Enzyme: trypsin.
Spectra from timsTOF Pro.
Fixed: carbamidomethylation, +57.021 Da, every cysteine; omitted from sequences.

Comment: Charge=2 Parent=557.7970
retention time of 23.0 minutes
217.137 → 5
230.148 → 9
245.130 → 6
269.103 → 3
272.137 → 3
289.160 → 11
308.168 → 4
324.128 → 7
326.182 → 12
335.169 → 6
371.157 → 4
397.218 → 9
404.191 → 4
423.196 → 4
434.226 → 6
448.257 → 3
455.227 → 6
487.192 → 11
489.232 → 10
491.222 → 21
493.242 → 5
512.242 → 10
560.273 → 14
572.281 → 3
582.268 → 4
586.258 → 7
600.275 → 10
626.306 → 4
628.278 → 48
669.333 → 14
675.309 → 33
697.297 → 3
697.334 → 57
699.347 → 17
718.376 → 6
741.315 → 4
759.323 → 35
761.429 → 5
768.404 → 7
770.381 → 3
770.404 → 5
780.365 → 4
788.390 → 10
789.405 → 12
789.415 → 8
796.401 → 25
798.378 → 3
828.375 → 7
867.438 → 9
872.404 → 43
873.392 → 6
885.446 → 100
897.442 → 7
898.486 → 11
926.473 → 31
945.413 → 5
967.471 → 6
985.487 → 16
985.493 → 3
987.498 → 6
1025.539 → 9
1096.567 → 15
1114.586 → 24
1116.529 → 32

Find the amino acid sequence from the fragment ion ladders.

The uncharged mass of the precursor at m/z 557.7970 (2+) is 1113.579 Da.

y series, C-terminal end first, starting from the mass of water plus a proton (19.018):
y? 326.182: +307.164 = an unassigned stretch
y? 397.218: +71.036 = A
y? 512.242: +115.024 = D
y? 675.309: +163.067 = Y
y? 788.390: +113.081 = L/I
y? 885.446: +97.056 = P
Step from the last y ion to MH+: 229.14 = a gap, perhaps K + T

Take a proton (1.007) as the start and read the b series from the N-terminus:
b2 230.148: +229.141 = a gap, perhaps K + T
b? 718.376: +488.228 = an unassigned stretch
b? 789.415: +71.039 = A
b? 926.473: +137.058 = H
b? 1025.539: +99.066 = V
Remainder from the last b ion to MH+ minus water: 71.04 = A

Partial sequence: [229.141]PLYDAHVA. L is written for L/I.

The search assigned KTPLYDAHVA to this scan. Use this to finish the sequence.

229.141: KT, 229.143 by calculation
Total: 1113.582 Da calculated, 1113.579 Da from the precursor.

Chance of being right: 0.99
Peaks accounted for: b2 at 230.15; int. DAH at 324.13; y3 at 326.18; y4 at 397.22; int. DAHV at 423.20; y8-H2O++ at 434.23; b8-NH3++ at 455.23; int. YDAH at 487.19; int. PLYD at 489.23; y5 at 512.24; int. PLYDA at 560.27; y6 at 675.31; int. PLYDAH at 697.33; b6 at 718.38; y7-H2O at 770.38; y7 at 788.39; b7 at 789.42; y8-H2O at 867.44; y8 at 885.45; b8 at 926.47; b9 at 1025.54; parent at 1114.59